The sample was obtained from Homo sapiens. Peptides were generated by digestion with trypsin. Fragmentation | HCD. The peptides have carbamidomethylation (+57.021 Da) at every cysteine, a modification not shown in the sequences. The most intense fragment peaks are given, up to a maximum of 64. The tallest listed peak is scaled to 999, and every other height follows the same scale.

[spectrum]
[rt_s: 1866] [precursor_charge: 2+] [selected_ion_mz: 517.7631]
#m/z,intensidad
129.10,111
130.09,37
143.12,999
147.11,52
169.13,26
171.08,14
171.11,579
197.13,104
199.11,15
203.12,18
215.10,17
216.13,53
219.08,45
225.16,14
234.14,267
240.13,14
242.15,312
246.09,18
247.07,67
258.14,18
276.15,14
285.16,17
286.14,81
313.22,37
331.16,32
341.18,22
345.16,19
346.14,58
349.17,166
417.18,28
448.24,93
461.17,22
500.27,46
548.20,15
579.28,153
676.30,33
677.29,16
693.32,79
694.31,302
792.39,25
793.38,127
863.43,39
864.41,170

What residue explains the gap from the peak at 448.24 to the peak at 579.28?
The spacing comes out at 131.04. That corresponds to methionine (M), residue mass 131.04.

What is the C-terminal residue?
K (lysine).

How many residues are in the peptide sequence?
Residues: 10.

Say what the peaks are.
147.11 is y1 +K; 234.14 is y2 +S; 349.17 is y3 +D; 448.24 is y4 +V; 579.28 is y5 +M; 694.31 is y6 +N(deam); 793.38 is y7 +V; 864.41 is y8 +A; 171.11 is b2 +GL; 242.15 is b3 +A; 129.10 is y1-H2O; 130.09 is y1-NH3; 216.13 is y2-H2O; 331.16 is y3-H2O; 676.30 is y6-H2O; 143.12 is a2; 215.10 is internal VN(deam); 219.08 is internal N(deam)M-CO; 247.07 is internal N(deam)M; 286.14 is internal AVN(deam); 346.14 is internal VN(deam)M; 417.18 is internal AVN(deam)M; 461.17 is internal N(deam)MVD

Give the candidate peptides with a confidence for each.
1. GLAVN(deam)MVDSK	near certain

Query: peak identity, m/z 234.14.
At m/z 234.14: y2, corresponding to the last 2 residues (SK), charge 1+.